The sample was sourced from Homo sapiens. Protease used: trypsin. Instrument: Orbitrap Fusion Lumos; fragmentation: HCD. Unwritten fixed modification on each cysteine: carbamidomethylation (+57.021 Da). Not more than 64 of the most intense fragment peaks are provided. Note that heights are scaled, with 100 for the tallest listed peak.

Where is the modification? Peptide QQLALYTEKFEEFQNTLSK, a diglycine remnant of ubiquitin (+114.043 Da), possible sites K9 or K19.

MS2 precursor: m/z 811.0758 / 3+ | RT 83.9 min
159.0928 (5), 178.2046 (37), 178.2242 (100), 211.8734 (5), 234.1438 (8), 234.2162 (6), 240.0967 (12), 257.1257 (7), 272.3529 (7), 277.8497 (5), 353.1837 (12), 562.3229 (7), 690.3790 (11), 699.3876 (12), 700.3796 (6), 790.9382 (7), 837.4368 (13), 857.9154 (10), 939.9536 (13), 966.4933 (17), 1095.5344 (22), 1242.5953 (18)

K9 is the modified position, so the peptide reads QQLALYTEK(+114.04)FEEFQNTLSK. There is a fit between y8 at 966.4933, y9 at 1095.5344 and y10 at 1242.5953 and K9, and none between y8 at 966.4933, y9 at 1095.5344 and y10 at 1242.5953 and K19.

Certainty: confident
Fragment annotation:
  234.1438 y2
  240.0967 b2-NH3
  257.1257 b2
  353.1837 b3-NH3
  562.3229 y5
  690.3790 y6
  699.3876 b6-H2O
  700.3796 b6-NH3
  837.4368 y7
  857.9154 y13^2
  966.4933 y8
  1095.5344 y9
  1242.5953 y10